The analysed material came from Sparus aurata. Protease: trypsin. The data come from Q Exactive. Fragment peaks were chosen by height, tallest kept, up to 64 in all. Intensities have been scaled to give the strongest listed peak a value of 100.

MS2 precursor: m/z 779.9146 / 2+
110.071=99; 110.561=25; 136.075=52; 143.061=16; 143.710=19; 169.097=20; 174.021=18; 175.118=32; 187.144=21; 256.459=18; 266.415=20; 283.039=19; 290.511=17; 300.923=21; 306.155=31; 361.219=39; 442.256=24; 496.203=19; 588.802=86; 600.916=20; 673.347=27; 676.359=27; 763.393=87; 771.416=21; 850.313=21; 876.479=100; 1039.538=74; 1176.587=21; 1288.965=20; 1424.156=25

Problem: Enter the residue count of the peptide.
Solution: Residue count: 14.

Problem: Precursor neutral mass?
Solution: Neutral mass = 2 × (m/z − 1.00728) = 1557.815 Da.

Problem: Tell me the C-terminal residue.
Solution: Arginine (R).

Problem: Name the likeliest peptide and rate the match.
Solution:
  LTPAHYLSLSDVSR - very strong, 99%

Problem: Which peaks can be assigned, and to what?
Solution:
110.071 immonium H
136.075 immonium Y
169.097 internal PA
175.118 y1
187.144 a2
306.155 internal PAH
361.219 y3
588.802 y10(2+)
676.359 y6
763.393 y7
876.479 y8
1039.538 y9
1176.587 y10

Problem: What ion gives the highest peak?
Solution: mz=876.479; ion=y8; description=the last 8 residues (LSLSDVSR), charge 1+

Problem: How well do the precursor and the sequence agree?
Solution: Theoretical m/z 779.9148; mass error -0.3 ppm.